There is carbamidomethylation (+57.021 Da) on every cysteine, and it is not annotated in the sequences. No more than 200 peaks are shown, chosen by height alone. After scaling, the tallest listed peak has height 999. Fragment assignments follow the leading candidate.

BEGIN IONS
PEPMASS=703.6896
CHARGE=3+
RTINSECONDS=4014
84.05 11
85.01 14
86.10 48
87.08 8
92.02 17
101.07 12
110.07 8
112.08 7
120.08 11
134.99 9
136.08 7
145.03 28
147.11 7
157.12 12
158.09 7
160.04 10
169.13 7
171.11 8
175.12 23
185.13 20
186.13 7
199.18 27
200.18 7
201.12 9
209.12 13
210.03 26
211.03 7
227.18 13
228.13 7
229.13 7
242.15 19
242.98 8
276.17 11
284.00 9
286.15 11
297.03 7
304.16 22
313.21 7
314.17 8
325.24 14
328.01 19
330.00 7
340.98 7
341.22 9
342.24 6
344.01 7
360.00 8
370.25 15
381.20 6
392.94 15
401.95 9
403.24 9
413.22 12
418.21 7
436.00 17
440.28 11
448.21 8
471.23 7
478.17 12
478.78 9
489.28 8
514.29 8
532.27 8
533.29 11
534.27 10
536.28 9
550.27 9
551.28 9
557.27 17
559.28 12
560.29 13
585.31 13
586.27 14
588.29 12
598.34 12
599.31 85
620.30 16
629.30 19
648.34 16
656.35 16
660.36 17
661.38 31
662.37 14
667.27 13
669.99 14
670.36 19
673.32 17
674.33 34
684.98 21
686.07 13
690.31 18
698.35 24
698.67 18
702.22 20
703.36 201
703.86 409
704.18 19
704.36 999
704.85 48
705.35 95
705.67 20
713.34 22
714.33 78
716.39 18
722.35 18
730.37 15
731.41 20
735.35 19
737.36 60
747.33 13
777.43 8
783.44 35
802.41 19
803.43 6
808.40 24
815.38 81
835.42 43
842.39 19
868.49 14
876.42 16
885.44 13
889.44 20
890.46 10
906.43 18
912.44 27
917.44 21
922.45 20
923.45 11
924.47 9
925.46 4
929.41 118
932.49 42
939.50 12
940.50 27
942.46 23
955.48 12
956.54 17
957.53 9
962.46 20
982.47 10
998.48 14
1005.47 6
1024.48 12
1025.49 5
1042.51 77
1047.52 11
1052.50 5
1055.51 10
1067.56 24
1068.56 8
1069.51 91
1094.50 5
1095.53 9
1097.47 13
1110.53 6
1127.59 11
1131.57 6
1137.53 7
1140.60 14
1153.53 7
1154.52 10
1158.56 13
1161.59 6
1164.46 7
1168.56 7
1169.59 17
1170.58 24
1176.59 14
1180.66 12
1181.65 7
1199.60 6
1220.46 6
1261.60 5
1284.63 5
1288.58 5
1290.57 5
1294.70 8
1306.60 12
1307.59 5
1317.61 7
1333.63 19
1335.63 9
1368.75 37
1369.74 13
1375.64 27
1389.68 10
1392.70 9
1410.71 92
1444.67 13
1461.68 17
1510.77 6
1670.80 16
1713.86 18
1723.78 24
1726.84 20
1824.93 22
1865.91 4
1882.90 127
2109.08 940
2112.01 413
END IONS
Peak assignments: 175.12 [y1 +R]; 276.17 [y2 +T]; 413.22 [y3 +H]; 599.31 [y4 +W]; 714.33 [y5 +D]; 815.38 [y6 +T]; 929.41 [y7 +N]; 1042.51 [y8 +L]; 1170.58 [y9 +Q]; 1333.63 [y10 +Y]; 1461.68 [y11 +Q]; 1882.90 [y15]; 998.48 [y16++ +L]; 227.18 [b2 +LL]; 341.22 [b3 +N]; 440.28 [b4 +V]; 939.50 [b8]; 1067.56 [b9 +Q]; 534.27 [b9++]; 1180.66 [b10 +L]; 1294.70 [b11 +N]; 1510.77 [b13 +TD]; 917.44 [b15++ +WH]; 1024.48 [y8-H2O]; 1153.53 [y9-NH3]; 1444.67 [y11-NH3]; 722.35 [y11-H2O++]; 876.42 [y14-NH3++]; 199.18 [a2]; 86.10 [immonium L/I]; 101.07 [immonium Q]; 136.08 [immonium Y]; 1025.49 [y8-H2O M+1]; 1068.56 [b9 M+1]
Putative peptide: LLNVAHQYQLNTDWHTR
Confidence: 99%
Other contenders: n/a
Calculated mass: 2108.0552 Da; Explained intensity: 15%; Bonds covered: 15 of 16; Protein: Glutamyl-tRNA(Gln) amidotransferase subunit A (gatA, Q3KI27); Location: 462-478; Taxon: Pseudomonas fluorescens; Neutral mass: 2108.047 Da

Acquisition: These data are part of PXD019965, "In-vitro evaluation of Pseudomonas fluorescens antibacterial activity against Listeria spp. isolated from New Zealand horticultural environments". The sample originates from Pseudomonas fluorescens. Sample conditions: material: cells; medium: BHI broth; time: 24 h growth; extract: whole-cell lysate, tryptic digest. Proteins were cut into peptides with trypsin. MS/MS acquired on TripleTOF 6600.